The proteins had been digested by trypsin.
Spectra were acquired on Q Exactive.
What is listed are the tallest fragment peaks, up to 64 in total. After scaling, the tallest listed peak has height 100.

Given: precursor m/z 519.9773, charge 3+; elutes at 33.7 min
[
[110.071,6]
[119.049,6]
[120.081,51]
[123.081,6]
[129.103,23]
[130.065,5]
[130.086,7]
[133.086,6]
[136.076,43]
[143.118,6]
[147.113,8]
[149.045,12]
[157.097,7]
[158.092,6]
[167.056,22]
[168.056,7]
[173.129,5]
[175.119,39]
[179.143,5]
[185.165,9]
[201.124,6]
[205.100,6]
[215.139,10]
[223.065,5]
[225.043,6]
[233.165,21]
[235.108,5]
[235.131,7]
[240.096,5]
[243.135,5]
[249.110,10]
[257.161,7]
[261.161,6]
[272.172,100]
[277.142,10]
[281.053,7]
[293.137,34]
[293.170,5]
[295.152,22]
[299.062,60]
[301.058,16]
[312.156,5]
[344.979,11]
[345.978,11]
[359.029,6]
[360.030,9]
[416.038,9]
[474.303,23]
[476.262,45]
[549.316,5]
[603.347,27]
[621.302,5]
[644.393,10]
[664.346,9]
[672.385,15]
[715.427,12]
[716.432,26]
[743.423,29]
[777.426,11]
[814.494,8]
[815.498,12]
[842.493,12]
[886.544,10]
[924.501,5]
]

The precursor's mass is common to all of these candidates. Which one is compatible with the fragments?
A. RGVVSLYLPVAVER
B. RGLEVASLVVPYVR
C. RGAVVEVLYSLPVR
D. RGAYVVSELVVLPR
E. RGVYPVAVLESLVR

RGVYPVAVLESLVR, choice E.

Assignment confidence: 0.99
Annotated peaks:
- b4+, 476.26
- Imm-Y, 136.08
- y1+, 175.12
- b7+, 743.42
- y5+, 603.35
- y6+, 716.43
- y4+, 474.30
- b6+, 672.39
- a7+, 715.43
- b8+, 842.49
- y7+, 815.50
- a6+, 644.39
- y8+, 886.54
- a8+, 814.49
- y2-NH3+, 257.16
- y1-NH3+, 158.09
- y5-H2O++, 293.17